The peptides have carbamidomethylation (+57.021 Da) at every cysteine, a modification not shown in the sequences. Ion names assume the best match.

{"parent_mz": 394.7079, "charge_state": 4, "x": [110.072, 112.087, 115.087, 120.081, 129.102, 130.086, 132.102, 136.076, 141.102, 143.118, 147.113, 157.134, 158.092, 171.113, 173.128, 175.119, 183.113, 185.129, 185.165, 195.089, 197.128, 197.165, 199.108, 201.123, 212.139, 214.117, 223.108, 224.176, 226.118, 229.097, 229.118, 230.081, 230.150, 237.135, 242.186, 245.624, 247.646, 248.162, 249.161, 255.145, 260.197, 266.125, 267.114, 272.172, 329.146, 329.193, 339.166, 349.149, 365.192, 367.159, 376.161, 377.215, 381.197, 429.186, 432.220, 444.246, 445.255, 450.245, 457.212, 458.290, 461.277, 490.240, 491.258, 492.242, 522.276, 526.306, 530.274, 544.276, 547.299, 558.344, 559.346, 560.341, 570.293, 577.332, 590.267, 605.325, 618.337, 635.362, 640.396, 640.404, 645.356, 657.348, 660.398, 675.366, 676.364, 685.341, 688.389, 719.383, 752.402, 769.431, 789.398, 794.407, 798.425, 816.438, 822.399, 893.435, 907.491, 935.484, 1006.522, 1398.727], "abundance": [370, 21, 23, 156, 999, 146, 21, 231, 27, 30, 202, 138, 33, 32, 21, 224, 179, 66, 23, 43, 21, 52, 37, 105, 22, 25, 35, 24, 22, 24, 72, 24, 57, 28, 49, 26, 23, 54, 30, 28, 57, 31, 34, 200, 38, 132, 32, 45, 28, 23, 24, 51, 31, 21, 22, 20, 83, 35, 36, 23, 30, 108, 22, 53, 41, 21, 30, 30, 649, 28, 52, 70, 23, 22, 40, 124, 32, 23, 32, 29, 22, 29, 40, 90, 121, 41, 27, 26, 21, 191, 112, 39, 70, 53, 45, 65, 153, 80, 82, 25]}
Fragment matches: immonium H = 110.072, immonium R-NH3 = 112.087, y1-H2O = 129.102, y1-NH3 = 130.086, immonium Y = 136.076, y1 = 147.113, a2 = 201.123, b2 = 229.118, y2-CH4SO = 230.150, y3 = 457.212, b4 = 522.276, y4 = 570.293, y5-CH4SO = 577.332, b5-NH3 = 618.337, b5 = 635.362, b6 = 798.425, a7 = 907.491, b7 = 935.484, b8 = 1006.522, y11-CH4SO = 1398.727
Call: IDRHLYHALYM(+15.99)K
Conf.: 0.99
PTMs: oxidation on M11; Monoisotopic mass: 1574.8028 Da; Share of listed intensity explained: 37%; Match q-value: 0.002; Residues the ladder does not order: I1-D2, R3-H4, Y10-M11

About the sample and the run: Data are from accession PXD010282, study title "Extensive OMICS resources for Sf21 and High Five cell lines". The study's record names Spodoptera frugiperda and Trichoplusia ni. Conditions of this sample: strain: Sf21; material: cells; extract: tryptic peptides, high pH reversed-phase prefractionated; method: MaxQuant Andromeda peak list, HCD FTMS. Peptides were produced with trypsin as the protease. These are deconvoluted peaks, so an ion of higher charge, the precursor included, can appear at its 1+ m/z.